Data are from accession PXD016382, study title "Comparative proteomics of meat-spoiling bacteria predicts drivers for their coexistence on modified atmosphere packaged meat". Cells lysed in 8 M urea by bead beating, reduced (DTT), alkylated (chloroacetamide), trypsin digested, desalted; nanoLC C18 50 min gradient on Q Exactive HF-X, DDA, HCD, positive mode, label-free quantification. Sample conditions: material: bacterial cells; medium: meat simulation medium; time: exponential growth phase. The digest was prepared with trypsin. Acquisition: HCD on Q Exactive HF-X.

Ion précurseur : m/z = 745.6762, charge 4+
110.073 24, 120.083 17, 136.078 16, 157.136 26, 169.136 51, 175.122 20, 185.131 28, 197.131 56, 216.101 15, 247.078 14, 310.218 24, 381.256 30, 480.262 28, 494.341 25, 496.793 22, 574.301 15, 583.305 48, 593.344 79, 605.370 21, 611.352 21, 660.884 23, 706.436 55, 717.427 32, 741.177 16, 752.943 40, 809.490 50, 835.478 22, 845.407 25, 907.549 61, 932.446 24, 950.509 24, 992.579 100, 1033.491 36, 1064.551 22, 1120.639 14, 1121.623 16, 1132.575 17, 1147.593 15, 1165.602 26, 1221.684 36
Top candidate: HGTIALIEDNTPVIALVTQPHTQLQIR as its M+1 isotope - highly likely
Modified residues: none; Formula: C132H220N38O40; Intensity explained: 87%; Neutral mass: 2978.676 Da (M+1 peak)
Interpreted peaks: y1+ (175.122), y8+ (992.579), y8++ (496.793), y9+ (1120.639), y10+ (1221.684), y10++ (611.352), y11++ (660.884), y12++ (717.427), y13++ (752.943), y14++ (809.490), y16++ (907.549), y16+++ (605.370), b5+ (480.262), b6+ (593.344), b7+ (706.436), b8+ (835.478), b9+ (950.509), b10+ (1064.551), b11+ (1165.602), b11++ (583.305), b11-H2O+ (1147.593), b11-H2O++ (574.301), prec-NH3++++ (741.177), IA-CO internal (157.136), PV-CO internal (169.136), IA internal (185.131), PV internal (197.131), NT internal (216.101), PVI internal (310.218), PVIA internal (381.256), PVIAL internal (494.341), H immonium (110.073)